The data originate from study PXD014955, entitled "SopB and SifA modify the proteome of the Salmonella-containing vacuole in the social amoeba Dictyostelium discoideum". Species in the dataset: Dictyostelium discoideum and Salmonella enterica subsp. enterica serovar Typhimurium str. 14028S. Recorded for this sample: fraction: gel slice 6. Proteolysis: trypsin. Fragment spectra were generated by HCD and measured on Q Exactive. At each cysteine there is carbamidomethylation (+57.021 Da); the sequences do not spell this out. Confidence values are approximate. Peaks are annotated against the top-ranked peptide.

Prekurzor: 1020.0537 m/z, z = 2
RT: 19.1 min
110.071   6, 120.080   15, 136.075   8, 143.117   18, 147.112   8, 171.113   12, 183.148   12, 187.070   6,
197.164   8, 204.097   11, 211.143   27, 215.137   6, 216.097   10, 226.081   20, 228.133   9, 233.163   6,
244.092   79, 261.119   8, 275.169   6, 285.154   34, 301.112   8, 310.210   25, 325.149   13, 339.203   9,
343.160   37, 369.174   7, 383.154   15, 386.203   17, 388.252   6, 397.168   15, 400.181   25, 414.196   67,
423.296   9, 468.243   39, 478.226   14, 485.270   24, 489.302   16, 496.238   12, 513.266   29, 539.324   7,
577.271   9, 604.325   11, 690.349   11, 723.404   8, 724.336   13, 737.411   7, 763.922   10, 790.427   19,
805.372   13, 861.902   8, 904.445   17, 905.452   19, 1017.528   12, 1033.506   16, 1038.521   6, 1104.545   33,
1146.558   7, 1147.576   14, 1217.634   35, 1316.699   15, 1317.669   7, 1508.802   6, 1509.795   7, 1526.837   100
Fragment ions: 147.11 -> y1 +K; 275.17 -> y2 +Q; 388.25 -> y3 +L; 489.30 -> y4 +T; 604.33 -> y5 +D; 790.43 -> y7 +SV; 1033.51 -> y9 +NE; 1104.55 -> y10 +A; 1217.63 -> y11 +I; 1316.70 -> y12 +V; 1526.84 -> y14 +PL; 763.92 -> y14^2; 171.11 -> b2 +GI; 285.15 -> b3 +N; 414.20 -> b4 +E; 513.27 -> b5 +V; 723.40 -> b7 +PL; 1509.80 -> y14-NH3; 397.17 -> b4-NH3; 496.24 -> b5-NH3; 143.12 -> a2; 386.20 -> a4; 485.27 -> a5; 183.15 -> internal PL-CO; 211.14 -> internal PL; 215.14 -> internal TL; 216.10 -> internal NE-CO; 226.08 -> internal NE-H2O; 228.13 -> internal IN; 244.09 -> internal NE; 310.21 -> internal VPL; 325.15 -> internal NEV-H2O; 343.16 -> internal NEV; 423.30 -> internal PLVI
Putative peptide: GINEVPLVIANESVDTLQK, 0.99
Formula: C89H151N23O31
Mass error: -0.9 ppm
Intensity explained: 69%
Cleavages seen: 14 of 18
Protein match: Large ribosomal subunit protein uL4 (rpl4, Q54Z69)
Protein positions: 144-162
Neutral mass: 2038.093 Da
Cleavage: one end was not made by the enzyme
Stretches of unproven order: G1-I2, P6-L7, N11-E12, S13-V14